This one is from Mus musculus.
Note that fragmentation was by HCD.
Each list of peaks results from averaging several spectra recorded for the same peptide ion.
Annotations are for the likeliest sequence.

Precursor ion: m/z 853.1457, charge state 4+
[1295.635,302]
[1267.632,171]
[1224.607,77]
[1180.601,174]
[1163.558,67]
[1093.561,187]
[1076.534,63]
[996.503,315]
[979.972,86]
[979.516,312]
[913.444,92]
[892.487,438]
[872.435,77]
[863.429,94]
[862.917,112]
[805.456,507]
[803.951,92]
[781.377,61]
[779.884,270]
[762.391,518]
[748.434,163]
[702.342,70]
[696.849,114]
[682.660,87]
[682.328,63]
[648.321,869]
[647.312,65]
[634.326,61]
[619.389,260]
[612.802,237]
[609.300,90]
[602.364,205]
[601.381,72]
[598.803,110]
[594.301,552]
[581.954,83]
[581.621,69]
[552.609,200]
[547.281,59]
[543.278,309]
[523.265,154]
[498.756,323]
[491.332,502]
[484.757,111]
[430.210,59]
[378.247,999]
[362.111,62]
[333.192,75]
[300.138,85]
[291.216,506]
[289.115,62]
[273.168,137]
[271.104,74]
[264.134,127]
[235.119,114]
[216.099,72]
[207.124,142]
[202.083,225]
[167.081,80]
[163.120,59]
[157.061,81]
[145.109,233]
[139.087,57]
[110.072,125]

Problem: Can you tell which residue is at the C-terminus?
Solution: It is lysine (K).

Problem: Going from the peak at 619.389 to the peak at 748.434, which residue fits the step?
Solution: The distance between the peaks is 129.045, which fits the residue mass of glutamate (E), 129.043.

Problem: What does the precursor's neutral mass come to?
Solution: 3408.554 Da, where the mass equals 4 times (m/z − 1.00728).

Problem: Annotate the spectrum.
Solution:
  291.216 y1
  378.247 y2
  491.332 y3
  619.389 y4
  748.434 y5
  805.456 y6
  892.487 y7
  979.516 y8
  1180.601 y10
  1267.632 y11
  273.168 b1
  523.265 b3
  594.301 b4
  762.391 b6
  996.503 b8
  498.756 b8(2+)
  1093.561 b9
  547.281 b9(2+)
  1224.607 b10
  612.802 b10(2+)
  1295.635 b11
  648.321 b11(2+)
  696.849 b12(2+)
  601.381 y4-H2O
  602.364 y4-NH3
  1163.558 y10-NH3
  1076.534 b9-NH3
  779.884 b14-H3PO4(2+)
  202.083 int NS
  207.124 int PH-CO
  216.099 int TN
  235.119 int PH
  271.104 int NSS-H2O
  289.115 int NSS
  300.138 int PMA
  362.111 int PPS[Phospho]
  110.072 H immonium
  145.109 whole tag

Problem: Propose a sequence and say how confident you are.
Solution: [iTRAQ4plex]-QSYAPAPHPMAPPS[Phospho]PSTNSSSNSSGEQLSK[iTRAQ4plex]
Assignment confidence: high, 85%

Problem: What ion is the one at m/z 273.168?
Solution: You are looking at b1 at m/z 273.168, which corresponds to the first residue (Q), charge 1+.

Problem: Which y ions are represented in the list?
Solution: y1, y2, y3, y4, y5, y6, y7, y8, y10 and y11.

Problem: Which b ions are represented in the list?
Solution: b1, b3, b4, b6, b8, b9, b10, b11 and b12.

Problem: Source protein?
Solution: RNA-binding motif, single-stranded-interacting protein 3 (Rbms3, Q8BWL5), residues 26 to 55.